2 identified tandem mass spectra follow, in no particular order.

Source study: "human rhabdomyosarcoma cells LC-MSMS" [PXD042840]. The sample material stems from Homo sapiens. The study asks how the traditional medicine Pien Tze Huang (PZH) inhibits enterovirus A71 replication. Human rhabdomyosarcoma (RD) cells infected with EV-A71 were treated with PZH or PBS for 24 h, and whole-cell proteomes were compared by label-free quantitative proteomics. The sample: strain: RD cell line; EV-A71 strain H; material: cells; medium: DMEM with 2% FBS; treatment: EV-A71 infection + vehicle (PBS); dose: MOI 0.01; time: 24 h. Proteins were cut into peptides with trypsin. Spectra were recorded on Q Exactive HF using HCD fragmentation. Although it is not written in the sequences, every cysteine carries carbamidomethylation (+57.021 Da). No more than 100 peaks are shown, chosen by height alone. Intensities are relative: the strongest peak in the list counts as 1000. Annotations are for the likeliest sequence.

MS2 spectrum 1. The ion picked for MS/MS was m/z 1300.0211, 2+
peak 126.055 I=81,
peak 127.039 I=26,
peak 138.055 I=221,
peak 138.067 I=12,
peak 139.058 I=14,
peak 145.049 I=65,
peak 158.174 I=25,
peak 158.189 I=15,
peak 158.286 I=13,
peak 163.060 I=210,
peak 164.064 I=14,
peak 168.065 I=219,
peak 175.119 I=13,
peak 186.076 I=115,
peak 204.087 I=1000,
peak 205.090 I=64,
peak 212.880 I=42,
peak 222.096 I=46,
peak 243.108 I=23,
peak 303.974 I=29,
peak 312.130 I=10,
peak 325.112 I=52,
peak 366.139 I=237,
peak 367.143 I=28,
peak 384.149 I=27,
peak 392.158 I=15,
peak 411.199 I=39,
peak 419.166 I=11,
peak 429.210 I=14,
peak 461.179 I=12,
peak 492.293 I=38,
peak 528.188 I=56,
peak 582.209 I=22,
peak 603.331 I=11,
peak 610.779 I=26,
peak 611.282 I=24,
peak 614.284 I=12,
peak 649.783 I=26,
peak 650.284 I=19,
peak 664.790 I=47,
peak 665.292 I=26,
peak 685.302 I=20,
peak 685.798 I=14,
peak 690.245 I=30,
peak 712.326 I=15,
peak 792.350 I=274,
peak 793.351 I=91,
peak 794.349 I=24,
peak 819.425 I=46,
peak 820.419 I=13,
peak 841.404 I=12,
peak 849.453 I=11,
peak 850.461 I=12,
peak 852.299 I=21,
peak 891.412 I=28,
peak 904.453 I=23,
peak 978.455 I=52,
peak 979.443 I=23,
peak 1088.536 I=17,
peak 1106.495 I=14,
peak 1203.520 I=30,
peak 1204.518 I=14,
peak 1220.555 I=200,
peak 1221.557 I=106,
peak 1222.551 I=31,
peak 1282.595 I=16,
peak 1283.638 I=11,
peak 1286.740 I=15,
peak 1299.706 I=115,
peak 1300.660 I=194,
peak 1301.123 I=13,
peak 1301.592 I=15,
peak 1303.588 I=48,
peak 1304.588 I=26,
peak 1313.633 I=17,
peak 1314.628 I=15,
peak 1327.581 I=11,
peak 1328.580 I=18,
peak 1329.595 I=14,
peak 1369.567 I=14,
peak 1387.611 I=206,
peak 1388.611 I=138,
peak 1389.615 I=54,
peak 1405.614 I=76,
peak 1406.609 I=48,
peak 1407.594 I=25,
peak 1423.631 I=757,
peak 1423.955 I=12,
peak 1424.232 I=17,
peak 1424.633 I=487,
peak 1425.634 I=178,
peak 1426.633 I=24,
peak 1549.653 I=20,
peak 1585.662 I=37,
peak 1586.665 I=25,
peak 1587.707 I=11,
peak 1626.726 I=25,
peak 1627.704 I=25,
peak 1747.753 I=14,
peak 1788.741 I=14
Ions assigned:
175.119,y1 +R
582.209,y4 +SCC
792.350,y6 +PL
891.412,y7 +V
978.455,y8 +S
1106.495,y9 +Q
243.108,b2 +NQ
429.210,b4 +SV
312.130,b3-H2O
411.199,b4-H2O
138.055,ox HexNAc fragment
168.065,ox HexNAc-2H2O
186.076,ox HexNAc-H2O
204.087,ox HexNAc
366.139,ox HexHexNAc
528.188,ox Hex2HexNAc
610.779,Y0++
712.326,Y1++
1220.555,Y0
1423.631,Y1
1626.726,Y2
1788.741,Y3
139.058,ox HexNAc fragment 13C
205.090,ox HexNAc 13C
367.143,ox HexHexNAc 13C
611.282,Y0++ 13C
793.351,y6 13C
794.349,y6 13C2
1221.557,Y0 13C
1222.551,Y0 13C2
1424.633,Y1 13C
1425.634,Y1 13C2
1426.633,Y1 13C3
Best candidate: N[+1378.4757]QSVPLSCCR (prob. 0.90)

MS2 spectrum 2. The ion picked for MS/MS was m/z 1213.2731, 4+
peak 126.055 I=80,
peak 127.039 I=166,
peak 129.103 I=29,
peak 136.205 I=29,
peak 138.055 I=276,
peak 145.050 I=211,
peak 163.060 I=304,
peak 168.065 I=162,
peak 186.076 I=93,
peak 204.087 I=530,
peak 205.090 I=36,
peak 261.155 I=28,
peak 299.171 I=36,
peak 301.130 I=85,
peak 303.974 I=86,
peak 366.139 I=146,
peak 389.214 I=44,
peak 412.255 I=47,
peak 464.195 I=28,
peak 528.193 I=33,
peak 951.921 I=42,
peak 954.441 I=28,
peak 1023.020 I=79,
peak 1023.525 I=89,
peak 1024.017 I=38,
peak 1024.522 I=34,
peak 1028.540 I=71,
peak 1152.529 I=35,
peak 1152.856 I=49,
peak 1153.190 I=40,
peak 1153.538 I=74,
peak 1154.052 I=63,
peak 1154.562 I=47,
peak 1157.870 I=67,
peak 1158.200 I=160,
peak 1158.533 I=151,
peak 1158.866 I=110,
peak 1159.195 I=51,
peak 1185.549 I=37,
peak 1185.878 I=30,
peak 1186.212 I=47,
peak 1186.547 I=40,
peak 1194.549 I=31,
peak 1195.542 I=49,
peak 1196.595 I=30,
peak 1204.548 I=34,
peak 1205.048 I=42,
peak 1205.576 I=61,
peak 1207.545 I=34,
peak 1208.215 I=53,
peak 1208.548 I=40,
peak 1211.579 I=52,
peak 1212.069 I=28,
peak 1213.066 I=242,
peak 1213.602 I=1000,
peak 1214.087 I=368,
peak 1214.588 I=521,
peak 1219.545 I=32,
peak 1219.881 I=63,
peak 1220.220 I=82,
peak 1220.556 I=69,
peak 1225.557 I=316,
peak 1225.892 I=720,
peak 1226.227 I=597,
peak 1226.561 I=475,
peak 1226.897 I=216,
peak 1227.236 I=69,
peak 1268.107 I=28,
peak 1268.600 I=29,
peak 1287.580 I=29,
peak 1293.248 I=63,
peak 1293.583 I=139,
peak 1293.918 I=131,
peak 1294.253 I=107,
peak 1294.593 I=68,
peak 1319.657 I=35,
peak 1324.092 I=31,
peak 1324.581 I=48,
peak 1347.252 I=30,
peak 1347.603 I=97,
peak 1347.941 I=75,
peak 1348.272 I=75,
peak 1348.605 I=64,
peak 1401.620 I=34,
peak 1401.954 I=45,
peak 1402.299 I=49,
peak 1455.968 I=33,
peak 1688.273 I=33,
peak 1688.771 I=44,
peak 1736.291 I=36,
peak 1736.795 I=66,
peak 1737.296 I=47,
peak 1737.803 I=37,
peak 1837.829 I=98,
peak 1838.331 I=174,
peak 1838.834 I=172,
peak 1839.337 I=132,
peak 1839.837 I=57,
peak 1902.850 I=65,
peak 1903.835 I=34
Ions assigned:
261.155,y2 +NK
389.214,y4 +GA
1028.540,y10
1319.657,y13 +YGA
301.130,b2 +YH
464.195,b3 +Y
129.103,y1-H2O
138.055,ox HexNAc fragment
168.065,ox HexNAc-2H2O
186.076,ox HexNAc-H2O
204.087,ox HexNAc
366.139,ox HexHexNAc
528.193,ox Hex2HexNAc
1157.870,Y0+++
1225.557,Y1+++
1293.248,Y2+++
1347.252,Y3+++
1736.291,Y0++
1837.829,Y1++
205.090,ox HexNAc 13C
1158.200,Y0+++ 13C
1158.533,Y0+++ 13C2
1158.866,Y0+++ 13C3
1225.892,Y1+++ 13C
1226.227,Y1+++ 13C2
1226.561,Y1+++ 13C3
1293.583,Y2+++ 13C
1293.918,Y2+++ 13C2
1294.253,Y2+++ 13C3
1736.795,Y0++ 13C
1737.296,Y0++ 13C2
1737.803,Y0++ 13C3
1838.331,Y1++ 13C
1838.834,Y1++ 13C2
1839.337,Y1++ 13C3
Best candidate: YHYN[+1378.4757]CSLLDGTQLFTSHDYGAPQEATLGANK (prob. 0.90)